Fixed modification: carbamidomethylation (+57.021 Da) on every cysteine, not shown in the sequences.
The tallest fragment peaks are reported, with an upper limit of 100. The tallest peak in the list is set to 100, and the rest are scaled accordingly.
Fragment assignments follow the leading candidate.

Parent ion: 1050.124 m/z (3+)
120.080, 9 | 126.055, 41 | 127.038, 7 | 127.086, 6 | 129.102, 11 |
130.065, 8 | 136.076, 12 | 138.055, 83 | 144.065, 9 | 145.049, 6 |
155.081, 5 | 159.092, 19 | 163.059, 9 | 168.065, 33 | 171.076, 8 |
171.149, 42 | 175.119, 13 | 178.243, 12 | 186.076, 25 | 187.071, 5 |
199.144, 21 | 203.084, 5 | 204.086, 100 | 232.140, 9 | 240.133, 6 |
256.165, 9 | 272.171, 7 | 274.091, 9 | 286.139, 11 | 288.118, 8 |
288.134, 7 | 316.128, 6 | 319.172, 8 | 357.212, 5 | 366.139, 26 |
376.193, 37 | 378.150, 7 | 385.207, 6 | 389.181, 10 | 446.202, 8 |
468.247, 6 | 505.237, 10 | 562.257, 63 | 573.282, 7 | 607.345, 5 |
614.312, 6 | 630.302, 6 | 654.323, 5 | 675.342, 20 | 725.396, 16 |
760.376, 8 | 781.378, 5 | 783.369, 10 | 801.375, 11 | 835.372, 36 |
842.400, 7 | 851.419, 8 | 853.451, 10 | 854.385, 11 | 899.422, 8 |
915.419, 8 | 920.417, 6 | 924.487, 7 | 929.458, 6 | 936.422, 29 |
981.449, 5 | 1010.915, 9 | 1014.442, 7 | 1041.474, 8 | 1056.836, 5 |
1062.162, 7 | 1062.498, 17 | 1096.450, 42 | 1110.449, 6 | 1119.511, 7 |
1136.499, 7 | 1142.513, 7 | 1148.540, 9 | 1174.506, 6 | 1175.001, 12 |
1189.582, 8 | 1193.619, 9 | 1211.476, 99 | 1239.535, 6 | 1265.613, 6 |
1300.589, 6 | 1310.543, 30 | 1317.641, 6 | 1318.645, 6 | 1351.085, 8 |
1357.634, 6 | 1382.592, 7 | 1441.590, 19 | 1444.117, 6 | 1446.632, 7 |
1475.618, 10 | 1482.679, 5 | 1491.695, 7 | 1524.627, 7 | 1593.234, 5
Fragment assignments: 175.119 [y1 +R], 232.140 [y2 +G], 319.172 [y3 +S], 376.193 [y4 +G], 505.237 [y5 +E], 562.257 [y6 +G], 675.342 [y7 +L], 835.372 [y8 +C], 936.422 [y9 +T], 1096.450 [y10 +C], 1211.476 [y11 +D], 1310.543 [y12 +V], 1441.590 [y13 +M], 1110.449 [y19++], 1174.506 [y20++ +K], 1382.592 [y23++ +TWE], 1475.618 [y25++ +GE], 199.144 [b2 +VV], 256.165 [b3 +G], 385.207 [b4 +E], 801.375 [b7 +TWE], 1189.582 [b10 +KPY], 1317.641 [b11 +Q], 854.385 [b14++ +GWM[+15.9949]], 1524.627 [y14-CH4SO], 468.247 [b5-H2O], 654.323 [b6-H2O], 783.369 [b7-H2O], 1357.634 [b12-NH3], 171.149 [a2], 357.212 [a4], 187.071 [GE internal], 286.139 [VGE internal], 288.118 [GET internal], 288.134 [TW internal], 316.128 [WE internal], 378.150 [M[+15.9949]MV internal], 389.181 [PYQ internal], 446.202 [PYQG internal], 136.076 [Y immonium], 159.092 [W immonium], 1175.001 [y20++ 13C], 1318.645 [b11 13C]
ID: VVGETWEKPYQGWM[+15.9949]MVDCTCLGEGSGR
Match probability: 90%
Close rivals: VVGETWEKPYQGW[+15.9949]MMVDCTCLGEGSGR 5%
PTMs: oxidation on M14; Intensity explained: 50%; Bond coverage: 20 of 26; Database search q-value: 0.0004; From protein: Fibronectin (FN1, P02751); Position in protein: 196-222; Residues the ladder does not order: T5-E7, P9-Y10, G12-M14

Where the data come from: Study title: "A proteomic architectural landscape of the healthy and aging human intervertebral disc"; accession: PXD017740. The origin of the sample is Homo sapiens. Sample details: material: intervertebral disc; extract: 4M guanidine hydrochloride extract, tryptic peptides; fraction: high pH reversed-phase fraction 2. enzyme=trypsin. Peptides were fragmented with HCD and the spectra were recorded on Orbitrap Fusion Lumos.